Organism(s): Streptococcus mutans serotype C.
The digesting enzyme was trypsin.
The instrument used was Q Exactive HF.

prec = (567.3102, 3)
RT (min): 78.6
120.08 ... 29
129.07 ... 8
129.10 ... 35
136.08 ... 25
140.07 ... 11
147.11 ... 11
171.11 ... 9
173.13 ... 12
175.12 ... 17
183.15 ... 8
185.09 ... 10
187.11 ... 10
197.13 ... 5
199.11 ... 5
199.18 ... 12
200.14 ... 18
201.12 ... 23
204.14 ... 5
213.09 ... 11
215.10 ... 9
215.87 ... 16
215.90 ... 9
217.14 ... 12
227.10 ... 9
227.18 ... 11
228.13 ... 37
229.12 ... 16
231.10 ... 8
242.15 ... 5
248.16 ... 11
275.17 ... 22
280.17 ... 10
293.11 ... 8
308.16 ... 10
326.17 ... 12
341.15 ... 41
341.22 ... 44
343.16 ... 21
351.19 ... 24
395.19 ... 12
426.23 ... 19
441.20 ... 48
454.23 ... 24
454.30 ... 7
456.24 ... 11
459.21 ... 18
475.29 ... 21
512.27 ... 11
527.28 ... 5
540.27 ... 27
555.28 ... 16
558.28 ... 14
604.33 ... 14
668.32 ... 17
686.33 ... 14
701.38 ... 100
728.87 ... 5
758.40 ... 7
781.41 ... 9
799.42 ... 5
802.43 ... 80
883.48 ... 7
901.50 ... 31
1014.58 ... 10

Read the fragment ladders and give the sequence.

With a charge of 3+, the precursor at m/z 567.3102 amounts to 1698.909 Da as a neutral molecule.

y series | from C-terminus | start H2O + H+ (19.018):
y1 147.11: +128.09 = K
y2 248.16: +101.05 = T
y4 475.29: +227.13 = maybe A + R, or L/I + N, or Q + V; order not shown
y5 604.33: +129.04 = E
y6 701.38: +97.05 = P
y7 802.43: +101.05 = T
y8 901.50: +99.07 = V
y9 1014.58: +113.08 = L/I
Beyond the last y ion, up to the whole peptide (MH+): 685.34 = an unresolved gap

b ions: N-terminus first, starting mass one proton (1.007):
b2 231.10: +230.09 = maybe E + T, or M + V; order not shown
b4 459.21: +228.11 = maybe D + L/I, or E + V, or M + P; order not shown
b5 558.28: +99.07 = V
b6 686.33: +128.05 = Q
b7 799.42: +113.09 = L/I

That gives [230.09 Da][228.11 Da]VQLVTPE[227.13 Da]TK; these steps do not settle the rest. Mass does not tell L from I, so L stands for either.

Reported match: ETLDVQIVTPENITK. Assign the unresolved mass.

230.09: ET, 230.090 by calculation
228.11: LD, 228.111 by calculation
227.13: NI, 227.127 by calculation
Its calculated mass is 1698.904 Da, and the precursor gives 1698.909.

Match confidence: high
Marked peaks:
* 147.11 = y1
* 248.16 = y2
* 475.29 = y4
* 604.33 = y5
* 701.38 = y6
* 351.19 = y6²⁺
* 802.43 = y7
* 901.50 = y8
* 1014.58 = y9
* 231.10 = b2
* 459.21 = b4
* 558.28 = b5
* 686.33 = b6
* 799.42 = b7
* 129.10 = y1-H2O
* 883.48 = y8-H2O
* 213.09 = b2-H2O
* 326.17 = b3-H2O
* 441.20 = b4-H2O
* 540.27 = b5-H2O
* 668.32 = b6-H2O
* 781.41 = b7-H2O
* 171.11 = int(TP-CO)
* 173.13 = int(VT-CO)
* 187.11 = int(DV-CO)
* 199.11 = int(TP)
* 200.14 = int(VQ-CO)
* 201.12 = int(VT)
* 215.10 = int(DV)
* 227.10 = int(PE)
* 228.13 = int(VQ)
* 229.12 = int(LD)
* 242.15 = int(QI)
* 341.15 = int(PEN)
* 341.22 = int(VQI)
* 343.16 = int(DVQ)
* 454.23 = int(PENI)
* 456.24 = int(LDVQ)
* 555.28 = int(PENIT)